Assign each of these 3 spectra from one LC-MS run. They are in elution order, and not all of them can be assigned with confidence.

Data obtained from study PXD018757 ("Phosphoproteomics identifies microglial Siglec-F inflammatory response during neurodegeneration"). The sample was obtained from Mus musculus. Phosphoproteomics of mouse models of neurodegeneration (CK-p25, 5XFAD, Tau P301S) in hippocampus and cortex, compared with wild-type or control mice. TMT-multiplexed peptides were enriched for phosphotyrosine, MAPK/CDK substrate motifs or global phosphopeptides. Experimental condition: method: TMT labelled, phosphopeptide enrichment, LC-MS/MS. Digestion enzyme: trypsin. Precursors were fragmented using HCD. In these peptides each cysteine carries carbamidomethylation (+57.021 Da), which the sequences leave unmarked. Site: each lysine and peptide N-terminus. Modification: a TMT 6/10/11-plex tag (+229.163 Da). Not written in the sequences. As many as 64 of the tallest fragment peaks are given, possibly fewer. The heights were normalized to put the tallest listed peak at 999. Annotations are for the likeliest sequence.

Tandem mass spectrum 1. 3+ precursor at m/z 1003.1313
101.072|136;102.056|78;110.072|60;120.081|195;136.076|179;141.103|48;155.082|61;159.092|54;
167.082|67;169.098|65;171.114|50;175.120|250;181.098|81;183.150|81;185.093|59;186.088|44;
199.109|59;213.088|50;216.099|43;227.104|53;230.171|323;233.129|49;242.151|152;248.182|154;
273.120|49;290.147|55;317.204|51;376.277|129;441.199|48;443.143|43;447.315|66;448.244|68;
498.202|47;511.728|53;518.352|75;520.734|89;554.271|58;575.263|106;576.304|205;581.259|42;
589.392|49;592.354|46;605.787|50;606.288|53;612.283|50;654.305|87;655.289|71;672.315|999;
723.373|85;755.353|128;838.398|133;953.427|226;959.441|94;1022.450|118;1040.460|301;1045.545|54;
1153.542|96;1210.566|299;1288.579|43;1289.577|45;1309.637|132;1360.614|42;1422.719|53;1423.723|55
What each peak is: 175.120 [y1] | 290.147 [y2] | 575.263 [y5] | 672.315 [y6] | 317.204 [b1] | 448.244 [b2] | 576.304 [b3] | 723.373 [b4] | 838.398 [b5] | 953.427 [b6] | 1040.460 [b7] | 1153.542 [b8] | 1210.566 [b9] | 1309.637 [b10] | 1422.719 [b11] | 273.120 [y2-NH3] | 654.305 [y6-H2O] | 655.289 [y6-NH3] | 755.353 [y7-H3PO4] | 959.441 [y9-H3PO4] | 1288.579 [y12-H3PO4] | 1022.450 [b7-H2O] | 155.082 [int. PG] | 171.114 [int. IG] | 186.088 [int. AN] | 216.099 [int. SQ] | 242.151 [int. LQ] | 498.202 [int. PPGMD] | 101.072 [Q immonium] | 120.081 [F immonium] | 230.171 [intact tag] | 1289.577 [y12-H3PO4 isotope] | 1423.723 [b11 isotope]
Sequence: SMQFDDSIGVLQANSQGFT[+79.9663]PPGMDR
How sure: 99%
Theoretical neutral mass: 3006.3456 Da
Error: +8.8 ppm
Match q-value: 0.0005
Taxon: Mus musculus
Neutral mass: 3006.372 Da

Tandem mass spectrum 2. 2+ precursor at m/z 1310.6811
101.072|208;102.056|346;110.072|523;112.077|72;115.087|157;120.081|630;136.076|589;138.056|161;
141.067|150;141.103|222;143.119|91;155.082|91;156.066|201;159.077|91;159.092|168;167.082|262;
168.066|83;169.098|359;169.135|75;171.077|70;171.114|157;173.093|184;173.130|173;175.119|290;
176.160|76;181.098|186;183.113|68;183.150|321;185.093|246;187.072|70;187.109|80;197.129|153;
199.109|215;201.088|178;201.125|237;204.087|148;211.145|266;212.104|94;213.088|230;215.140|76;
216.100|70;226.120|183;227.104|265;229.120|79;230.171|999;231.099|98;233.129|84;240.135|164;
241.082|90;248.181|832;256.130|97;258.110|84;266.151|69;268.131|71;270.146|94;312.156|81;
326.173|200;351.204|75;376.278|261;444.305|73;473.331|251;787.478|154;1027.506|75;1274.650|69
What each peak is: -
Sequence: unknown
Neutral mass: 2619.348 Da

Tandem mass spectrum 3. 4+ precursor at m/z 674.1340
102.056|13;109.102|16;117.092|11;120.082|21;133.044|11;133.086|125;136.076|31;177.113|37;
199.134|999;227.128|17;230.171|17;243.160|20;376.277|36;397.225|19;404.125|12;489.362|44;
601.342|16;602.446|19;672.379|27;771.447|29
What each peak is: 376.277 [y1] | 489.362 [y2] | 602.446 [y3] | 601.342 [b3] | 672.379 [b4] | 771.447 [b5] | 102.056 [E immonium] | 133.044 [C(cam) immonium] | 136.076 [Y immonium] | 230.171 [intact tag]
Sequence: ELEAVCQDVLSLLDNYLIK
How sure: 90%
Theoretical neutral mass: 2692.4763 Da
Error: +11.3 ppm
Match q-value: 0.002
Taxon: Mus musculus
Neutral mass: 2692.507 Da